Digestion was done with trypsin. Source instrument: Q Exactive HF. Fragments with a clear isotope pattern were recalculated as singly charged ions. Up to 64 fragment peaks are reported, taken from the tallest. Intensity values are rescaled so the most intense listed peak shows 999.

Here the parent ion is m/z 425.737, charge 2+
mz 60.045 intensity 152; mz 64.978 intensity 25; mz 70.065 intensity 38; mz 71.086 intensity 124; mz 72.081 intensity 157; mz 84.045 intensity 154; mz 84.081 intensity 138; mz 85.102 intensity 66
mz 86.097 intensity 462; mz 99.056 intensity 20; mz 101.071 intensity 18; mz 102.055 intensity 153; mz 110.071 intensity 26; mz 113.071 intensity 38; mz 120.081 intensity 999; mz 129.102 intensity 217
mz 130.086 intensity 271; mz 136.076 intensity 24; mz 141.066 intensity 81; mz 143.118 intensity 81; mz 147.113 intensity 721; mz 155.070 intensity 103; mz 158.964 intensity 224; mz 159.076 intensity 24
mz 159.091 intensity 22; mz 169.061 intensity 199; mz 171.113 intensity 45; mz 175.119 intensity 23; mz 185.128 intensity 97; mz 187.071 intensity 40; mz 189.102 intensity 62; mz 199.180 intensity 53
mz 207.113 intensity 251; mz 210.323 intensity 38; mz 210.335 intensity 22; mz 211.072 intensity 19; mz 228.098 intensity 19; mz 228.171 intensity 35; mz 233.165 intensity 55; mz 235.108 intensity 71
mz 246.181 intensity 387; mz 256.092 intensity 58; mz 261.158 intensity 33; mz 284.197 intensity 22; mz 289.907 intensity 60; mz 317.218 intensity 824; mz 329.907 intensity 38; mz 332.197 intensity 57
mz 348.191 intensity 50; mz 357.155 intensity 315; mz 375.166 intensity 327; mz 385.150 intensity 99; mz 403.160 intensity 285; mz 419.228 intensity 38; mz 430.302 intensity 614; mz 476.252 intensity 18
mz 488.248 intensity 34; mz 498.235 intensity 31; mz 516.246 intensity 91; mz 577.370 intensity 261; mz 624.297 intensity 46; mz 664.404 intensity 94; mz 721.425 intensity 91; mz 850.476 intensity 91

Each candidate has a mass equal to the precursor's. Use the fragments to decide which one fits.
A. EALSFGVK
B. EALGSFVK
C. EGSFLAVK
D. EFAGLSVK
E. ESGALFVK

Answer: C (EGSFLAVK).

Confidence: 99%
Peak assignments: 147.113 y1, 246.181 y2, 317.218 y3, 430.302 y4, 577.370 y5, 664.404 y6, 721.425 y7, 187.071 b2, 129.102 y1-H2O, 130.086 y1-NH3, 228.171 y2-H2O, 169.061 b2-H2O, 256.092 b3-H2O, 403.160 b4-H2O, 516.246 b5-H2O, 102.055 a1, 159.076 a2, 143.118 int AV-CO, 171.113 int AV, 185.128 int LA, 207.113 int SF-CO, 233.165 int FL-CO, 235.108 int SF, 261.158 int FL, 284.197 int LAV, 332.197 int FLA, 348.191 int SFL, 419.228 int SFLA, 60.045 Imm-S, 72.081 Imm-V, 84.045 Imm-E-H2O, 84.081 Imm-K-NH3, 86.097 Imm-L/I, 120.081 Imm-F